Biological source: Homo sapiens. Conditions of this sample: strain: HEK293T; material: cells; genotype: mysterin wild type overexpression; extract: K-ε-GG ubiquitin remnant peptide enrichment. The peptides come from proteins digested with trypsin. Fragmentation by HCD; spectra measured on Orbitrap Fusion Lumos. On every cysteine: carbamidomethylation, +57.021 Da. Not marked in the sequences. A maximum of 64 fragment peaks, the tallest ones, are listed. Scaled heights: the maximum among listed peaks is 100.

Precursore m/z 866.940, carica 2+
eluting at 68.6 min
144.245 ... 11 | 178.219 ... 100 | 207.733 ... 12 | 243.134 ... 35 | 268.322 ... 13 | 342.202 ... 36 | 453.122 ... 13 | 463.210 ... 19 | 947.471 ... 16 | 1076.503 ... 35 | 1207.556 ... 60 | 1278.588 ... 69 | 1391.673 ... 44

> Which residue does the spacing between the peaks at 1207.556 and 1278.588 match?
The distance between the peaks is 71.032, which fits the residue mass of alanine (A), 71.037.

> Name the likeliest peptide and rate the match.
ELVIAMEELK[GG]QCR (99%)

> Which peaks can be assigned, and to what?
243.13	b2+
342.20	b3+
463.21	y3+
947.47	y6+
1076.50	y7+
1207.56	y8+
1278.59	y9+
1391.67	y10+

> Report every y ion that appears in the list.
y3, y6, y7, y8, y9 and y10.

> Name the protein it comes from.
Exocyst complex component 6B (EXOC6B, Q9Y2D4), residues 109 to 121.